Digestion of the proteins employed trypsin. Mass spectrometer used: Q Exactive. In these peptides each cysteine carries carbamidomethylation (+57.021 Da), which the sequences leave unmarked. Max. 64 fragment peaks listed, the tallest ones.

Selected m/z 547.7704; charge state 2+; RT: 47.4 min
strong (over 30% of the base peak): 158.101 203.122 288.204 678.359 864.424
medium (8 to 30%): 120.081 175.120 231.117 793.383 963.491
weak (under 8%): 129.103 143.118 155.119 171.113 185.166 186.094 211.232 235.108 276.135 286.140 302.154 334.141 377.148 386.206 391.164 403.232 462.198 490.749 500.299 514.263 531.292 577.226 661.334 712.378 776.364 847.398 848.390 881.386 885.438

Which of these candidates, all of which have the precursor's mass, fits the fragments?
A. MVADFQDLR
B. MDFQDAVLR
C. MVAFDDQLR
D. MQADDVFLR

Candidate A. Count of matched b and y ions: 10 for A, 3 for B, 8 for C and 3 for D.

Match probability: 0.99
Explained peaks: immonium F = 120.081; int. VA-CO = 143.118; int. VA = 171.113; y_1 = 175.120; a_2 = 203.122; b_2 = 231.117; int. FQ = 276.135; int. VAD = 286.140; y_2 = 288.204; b_3 = 302.154; int. ADF = 334.141; y_3-NH3 = 386.206; int. DFQ = 391.164; y_3 = 403.232; int. ADFQ = 462.198; y_4-NH3 = 514.263; y_4 = 531.292; y_5-NH3 = 661.334; y_5 = 678.359; y_6-NH3 = 776.364; y_6 = 793.383; y_7-NH3 = 847.398; y_7 = 864.424; y_8 = 963.491